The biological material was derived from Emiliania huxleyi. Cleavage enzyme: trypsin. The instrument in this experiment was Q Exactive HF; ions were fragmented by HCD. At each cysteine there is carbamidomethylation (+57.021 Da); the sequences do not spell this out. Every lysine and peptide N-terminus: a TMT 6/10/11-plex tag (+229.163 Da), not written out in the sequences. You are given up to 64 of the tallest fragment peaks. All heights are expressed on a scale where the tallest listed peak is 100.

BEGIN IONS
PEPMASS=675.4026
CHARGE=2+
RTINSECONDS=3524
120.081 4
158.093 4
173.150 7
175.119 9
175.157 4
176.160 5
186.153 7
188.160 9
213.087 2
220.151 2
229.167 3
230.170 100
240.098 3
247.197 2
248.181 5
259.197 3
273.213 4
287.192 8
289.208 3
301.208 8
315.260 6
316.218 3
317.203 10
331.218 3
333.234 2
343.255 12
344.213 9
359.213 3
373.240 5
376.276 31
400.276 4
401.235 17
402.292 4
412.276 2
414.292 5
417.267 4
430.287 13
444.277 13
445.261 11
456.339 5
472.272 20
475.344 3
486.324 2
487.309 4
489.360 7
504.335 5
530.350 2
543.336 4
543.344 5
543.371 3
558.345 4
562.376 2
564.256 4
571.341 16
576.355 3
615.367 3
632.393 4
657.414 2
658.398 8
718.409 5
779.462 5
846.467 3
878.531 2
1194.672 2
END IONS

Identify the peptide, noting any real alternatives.
GNAVFQQK, confident

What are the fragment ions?
120.081 is Imm-F; 230.170 is cleaved tag; 259.197 is a1; 287.192 is b1; 373.240 is a2; 376.276 is y1; 401.235 is b2; 444.277 is a3; 472.272 is b3; 486.324 is y2-H2O; 487.309 is y2-NH3; 504.335 is y2; 543.344 is a4; 571.341 is b4; 615.367 is y3-NH3; 632.393 is y3; 718.409 is b5; 779.462 is y4; 846.467 is b6; 878.531 is y5

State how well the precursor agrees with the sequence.
The theoretical value, m/z 675.4007, yields a relative error of +2.8 ppm.